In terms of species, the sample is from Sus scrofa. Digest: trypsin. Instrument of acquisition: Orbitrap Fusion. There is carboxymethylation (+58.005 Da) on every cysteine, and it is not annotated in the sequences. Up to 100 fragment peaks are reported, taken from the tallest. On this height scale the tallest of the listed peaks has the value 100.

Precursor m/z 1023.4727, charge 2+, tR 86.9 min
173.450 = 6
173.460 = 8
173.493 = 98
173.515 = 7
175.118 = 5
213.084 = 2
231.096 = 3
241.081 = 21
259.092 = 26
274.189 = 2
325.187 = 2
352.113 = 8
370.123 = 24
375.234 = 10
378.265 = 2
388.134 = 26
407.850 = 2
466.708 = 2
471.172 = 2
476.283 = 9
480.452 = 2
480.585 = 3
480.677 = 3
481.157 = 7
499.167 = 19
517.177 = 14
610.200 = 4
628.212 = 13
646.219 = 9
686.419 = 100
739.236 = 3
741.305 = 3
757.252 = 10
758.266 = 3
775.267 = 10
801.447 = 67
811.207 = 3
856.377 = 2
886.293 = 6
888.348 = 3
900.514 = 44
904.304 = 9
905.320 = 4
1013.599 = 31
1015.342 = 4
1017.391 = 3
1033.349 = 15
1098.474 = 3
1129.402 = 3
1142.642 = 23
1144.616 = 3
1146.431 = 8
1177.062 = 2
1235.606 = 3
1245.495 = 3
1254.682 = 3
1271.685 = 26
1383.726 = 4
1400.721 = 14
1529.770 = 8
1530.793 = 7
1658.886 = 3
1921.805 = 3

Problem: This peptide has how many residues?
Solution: The peptide is 17 residues long.

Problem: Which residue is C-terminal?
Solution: Arginine, i.e. R.

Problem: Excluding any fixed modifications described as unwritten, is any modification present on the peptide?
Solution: No modification to report.

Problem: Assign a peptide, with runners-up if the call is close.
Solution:
  EEEEEEEELVDPLTTVR	almost certain, 99%

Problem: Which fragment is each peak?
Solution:
ion	m/z
y1 +R	175.12
y2 +V	274.19
y3 +T	375.23
y4 +T	476.28
y6 +PL	686.42
y7 +D	801.45
y8 +V	900.51
y9 +L	1013.60
y10 +E	1142.64
y11 +E	1271.69
y12 +E	1400.72
y13 +E	1529.77
b2 +EE	259.09
b3 +E	388.13
b4 +E	517.18
b5 +E	646.22
b6 +E	775.27
b7 +E	904.30
b8 +E	1033.35
b9 +L	1146.43
b10 +V	1245.50
b2-H2O	241.08
b3-H2O	370.12
b4-H2O	499.17
b5-H2O	628.21
b6-H2O	757.25
b7-H2O	886.29
b8-H2O	1015.34
a2	231.10

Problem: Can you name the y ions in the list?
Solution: y1, y2, y3, y4, y6, y7, y8, y9, y10, y11, y12 and y13.